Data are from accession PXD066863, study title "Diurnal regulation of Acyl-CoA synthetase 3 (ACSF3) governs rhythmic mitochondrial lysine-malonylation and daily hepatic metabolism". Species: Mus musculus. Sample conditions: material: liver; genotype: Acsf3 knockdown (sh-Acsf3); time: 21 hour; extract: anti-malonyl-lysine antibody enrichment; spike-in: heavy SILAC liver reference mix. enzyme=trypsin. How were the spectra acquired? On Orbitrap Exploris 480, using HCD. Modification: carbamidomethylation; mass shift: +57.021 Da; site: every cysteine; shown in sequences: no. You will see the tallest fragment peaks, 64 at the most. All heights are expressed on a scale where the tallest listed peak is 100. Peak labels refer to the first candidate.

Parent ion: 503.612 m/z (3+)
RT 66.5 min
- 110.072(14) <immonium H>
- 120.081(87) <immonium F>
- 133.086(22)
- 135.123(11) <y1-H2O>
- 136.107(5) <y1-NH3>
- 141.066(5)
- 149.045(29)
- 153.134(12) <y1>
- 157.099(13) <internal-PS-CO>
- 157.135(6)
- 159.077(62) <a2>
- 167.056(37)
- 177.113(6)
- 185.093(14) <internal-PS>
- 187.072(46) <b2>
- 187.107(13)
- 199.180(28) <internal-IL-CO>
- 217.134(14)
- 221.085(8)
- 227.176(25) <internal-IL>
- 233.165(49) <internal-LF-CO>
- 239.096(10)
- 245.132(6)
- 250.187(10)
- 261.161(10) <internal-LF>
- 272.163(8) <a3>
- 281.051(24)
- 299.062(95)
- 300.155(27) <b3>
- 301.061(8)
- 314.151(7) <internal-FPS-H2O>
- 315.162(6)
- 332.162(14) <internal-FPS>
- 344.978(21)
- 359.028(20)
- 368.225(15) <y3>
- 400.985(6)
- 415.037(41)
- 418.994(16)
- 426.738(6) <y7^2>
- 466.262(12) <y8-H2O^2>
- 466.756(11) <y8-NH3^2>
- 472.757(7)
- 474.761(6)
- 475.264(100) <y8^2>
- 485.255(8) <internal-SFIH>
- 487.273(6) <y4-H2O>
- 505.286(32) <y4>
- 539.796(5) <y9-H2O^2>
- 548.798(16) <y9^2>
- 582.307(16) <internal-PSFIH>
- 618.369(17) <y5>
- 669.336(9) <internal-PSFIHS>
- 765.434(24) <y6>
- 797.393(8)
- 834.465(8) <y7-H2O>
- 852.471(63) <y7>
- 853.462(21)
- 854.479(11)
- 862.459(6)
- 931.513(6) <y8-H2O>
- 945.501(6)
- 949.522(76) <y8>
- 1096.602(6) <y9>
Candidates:
- DAILFPSFIHSQK(+6.02) [65%]
- DALLFPSFIHSQK(+6.02) [35%]
Measured neutral mass: 1507.814 Da